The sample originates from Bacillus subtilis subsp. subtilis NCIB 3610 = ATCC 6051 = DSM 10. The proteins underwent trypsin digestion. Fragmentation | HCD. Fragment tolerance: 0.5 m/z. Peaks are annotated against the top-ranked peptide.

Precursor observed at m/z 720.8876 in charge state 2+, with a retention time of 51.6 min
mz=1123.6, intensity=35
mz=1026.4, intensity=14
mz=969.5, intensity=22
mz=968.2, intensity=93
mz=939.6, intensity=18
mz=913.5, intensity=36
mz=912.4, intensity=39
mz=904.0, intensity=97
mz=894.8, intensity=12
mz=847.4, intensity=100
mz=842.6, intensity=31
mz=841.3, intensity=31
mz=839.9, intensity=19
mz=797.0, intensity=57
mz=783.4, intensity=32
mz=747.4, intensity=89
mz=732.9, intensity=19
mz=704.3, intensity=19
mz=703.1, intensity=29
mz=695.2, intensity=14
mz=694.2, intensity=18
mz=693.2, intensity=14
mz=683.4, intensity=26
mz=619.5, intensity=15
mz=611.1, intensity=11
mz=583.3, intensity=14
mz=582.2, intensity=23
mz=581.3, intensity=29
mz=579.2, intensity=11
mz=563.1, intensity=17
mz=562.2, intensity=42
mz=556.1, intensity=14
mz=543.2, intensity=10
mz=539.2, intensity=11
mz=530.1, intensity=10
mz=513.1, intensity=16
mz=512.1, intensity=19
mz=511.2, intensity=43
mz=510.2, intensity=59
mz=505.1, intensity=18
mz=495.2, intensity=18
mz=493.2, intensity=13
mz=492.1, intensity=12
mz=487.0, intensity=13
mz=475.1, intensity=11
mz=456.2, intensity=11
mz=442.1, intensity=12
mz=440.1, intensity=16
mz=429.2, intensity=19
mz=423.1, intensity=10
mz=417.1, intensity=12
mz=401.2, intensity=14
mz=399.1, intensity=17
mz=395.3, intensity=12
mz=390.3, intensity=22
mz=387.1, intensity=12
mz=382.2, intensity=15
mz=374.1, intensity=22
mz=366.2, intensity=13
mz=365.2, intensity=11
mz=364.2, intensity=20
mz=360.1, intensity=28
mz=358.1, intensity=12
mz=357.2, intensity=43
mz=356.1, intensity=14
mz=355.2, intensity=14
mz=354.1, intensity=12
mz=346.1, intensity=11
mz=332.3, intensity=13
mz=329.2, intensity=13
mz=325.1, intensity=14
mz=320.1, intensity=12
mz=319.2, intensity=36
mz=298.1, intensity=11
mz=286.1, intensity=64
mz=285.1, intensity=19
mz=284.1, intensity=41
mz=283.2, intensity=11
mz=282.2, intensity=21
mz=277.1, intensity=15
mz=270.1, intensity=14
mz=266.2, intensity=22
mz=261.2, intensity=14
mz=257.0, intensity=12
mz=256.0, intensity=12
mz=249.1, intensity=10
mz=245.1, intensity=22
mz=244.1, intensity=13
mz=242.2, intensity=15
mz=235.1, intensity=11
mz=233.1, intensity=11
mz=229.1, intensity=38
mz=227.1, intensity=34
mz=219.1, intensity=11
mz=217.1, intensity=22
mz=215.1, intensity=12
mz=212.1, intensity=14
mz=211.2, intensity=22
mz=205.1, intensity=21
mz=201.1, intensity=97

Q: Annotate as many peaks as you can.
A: 284.1: y2, 510.2: y4, 581.3: y5, 694.2: y6, 841.3: y7, 912.4: y8, 562.2: y10++, 205.1: b2, 319.2: b3, 747.4: b7, 266.2: y2-H2O, 399.1: b4-NH3

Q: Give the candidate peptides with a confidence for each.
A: FGNPLAFLAPEHK [99%]

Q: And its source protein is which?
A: Stage IV sporulation protein FA (spoIVFA, P26936), residues 126 to 138.

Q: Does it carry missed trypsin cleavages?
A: There are none.